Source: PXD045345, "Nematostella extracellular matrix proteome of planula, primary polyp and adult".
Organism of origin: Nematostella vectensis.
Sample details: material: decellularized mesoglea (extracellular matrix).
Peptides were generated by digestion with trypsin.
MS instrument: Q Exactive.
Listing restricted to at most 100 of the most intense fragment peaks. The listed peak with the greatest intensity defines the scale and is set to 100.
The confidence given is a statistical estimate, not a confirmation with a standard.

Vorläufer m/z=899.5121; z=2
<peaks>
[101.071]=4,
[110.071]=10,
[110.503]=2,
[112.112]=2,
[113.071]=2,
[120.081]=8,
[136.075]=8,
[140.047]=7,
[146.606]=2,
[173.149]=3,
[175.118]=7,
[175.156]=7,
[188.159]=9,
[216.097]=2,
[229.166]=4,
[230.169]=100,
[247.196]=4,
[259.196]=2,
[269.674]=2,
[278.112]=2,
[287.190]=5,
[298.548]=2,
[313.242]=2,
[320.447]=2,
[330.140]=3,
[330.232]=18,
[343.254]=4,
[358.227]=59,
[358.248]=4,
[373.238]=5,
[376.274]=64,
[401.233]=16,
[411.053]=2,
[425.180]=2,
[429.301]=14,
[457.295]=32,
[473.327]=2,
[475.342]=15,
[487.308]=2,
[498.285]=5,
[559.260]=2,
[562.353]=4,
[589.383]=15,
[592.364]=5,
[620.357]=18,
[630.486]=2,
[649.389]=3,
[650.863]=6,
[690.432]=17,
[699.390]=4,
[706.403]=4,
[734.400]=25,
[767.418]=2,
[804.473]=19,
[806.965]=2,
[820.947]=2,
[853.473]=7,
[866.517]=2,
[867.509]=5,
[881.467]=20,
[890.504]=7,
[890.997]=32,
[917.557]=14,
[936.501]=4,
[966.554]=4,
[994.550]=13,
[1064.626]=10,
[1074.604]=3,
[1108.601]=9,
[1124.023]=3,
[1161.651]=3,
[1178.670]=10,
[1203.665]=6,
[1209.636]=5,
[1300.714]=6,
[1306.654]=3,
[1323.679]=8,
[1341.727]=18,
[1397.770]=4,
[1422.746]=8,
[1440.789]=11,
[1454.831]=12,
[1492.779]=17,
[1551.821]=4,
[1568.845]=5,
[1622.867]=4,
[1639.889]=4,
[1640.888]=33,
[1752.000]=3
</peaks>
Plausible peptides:
  (+229.16)-QVYNFLNTNVK(+229.16)	99%
Modifications: a TMT 6/10/11-plex tag on the N-terminus and a TMT 6/10/11-plex tag on K11
Elemental formula: C77[13C]8H134N18[15N]2O22
Calculated mass: 1797.0191 Da
Bonds covered: 10 of 10
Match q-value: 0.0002
Source protein: MACPF domain-containing protein (NEMVEDRAFT_v1g200058, A7RPB0)
Organism: Nematostella vectensis
Observed mass: 1797.010 Da
Interpreted peaks: imm(Q) = 101.071; imm(F) = 120.081; imm(Y) = 136.075; internal-NT = 216.097; tag ion = 230.169; internal-YN = 278.112; internal-NTN = 330.140; a1 = 330.232; b1 = 358.227; y1 = 376.274; internal-YNF = 425.180; a2 = 429.301; b2 = 457.295; y2 = 475.342; y3 = 589.383; a3 = 592.364; b3 = 620.357; y4 = 690.432; a4 = 706.403; b4 = 734.400; y5 = 804.473; a5 = 853.473; b5 = 881.467; parent-H2O^2 = 890.504; parent-NH3^2 = 890.997; y6 = 917.557; a6 = 966.554; b6 = 994.550; y7 = 1064.626; b7 = 1108.601; y8-NH3 = 1161.651; y8 = 1178.670; b8 = 1209.636; b9-NH3 = 1306.654; b9 = 1323.679; y9 = 1341.727; b10 = 1422.746; y10 = 1440.789